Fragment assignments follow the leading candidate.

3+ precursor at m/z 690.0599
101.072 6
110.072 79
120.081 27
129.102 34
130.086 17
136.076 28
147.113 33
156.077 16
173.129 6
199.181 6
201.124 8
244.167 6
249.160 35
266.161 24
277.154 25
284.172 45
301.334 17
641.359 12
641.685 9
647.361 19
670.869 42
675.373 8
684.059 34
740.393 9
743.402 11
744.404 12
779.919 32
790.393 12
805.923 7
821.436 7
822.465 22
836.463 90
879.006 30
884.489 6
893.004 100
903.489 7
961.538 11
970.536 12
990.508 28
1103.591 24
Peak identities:
* 147.11 = y1 +K
* 284.17 = y2 +H
* 743.40 = b7
* 670.87 = b12(2+)
* 744.40 = b13(2+) +F
* 779.92 = b14(2+) +A
* 836.46 = b15(2+) +L
* 893.00 = b16(2+) +I
* 961.54 = b17(2+) +H
* 129.10 = y1-H2O
* 130.09 = y1-NH3
* 266.16 = y2-H2O
* 120.08 = b2-NH3(2+)
* 884.49 = b16-NH3(2+)
* 684.06 = p-H2O(3+)
* 173.13 = int(VT-CO)
* 201.12 = int(VT)
* 110.07 = imm H
Proposed sequence: RVTSIADRLNVDFALIHK - 90%
PTMs: none; Elemental formula: C92H154N28O26; Precursor mass error: -0.5 ppm; Share of listed intensity explained: 64%; Bond coverage: 7 of 17; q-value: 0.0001; Order taken from the database: R1-D7, R8-D12

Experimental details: Sample organism: Mus musculus. The sample: strain: C57BL/10J; extract: SDS lysate, MED FASP LysC and trypsin digest. Peptides were generated by digestion with trypsin. MS instrument: Q Exactive HF | fragmentation: HCD.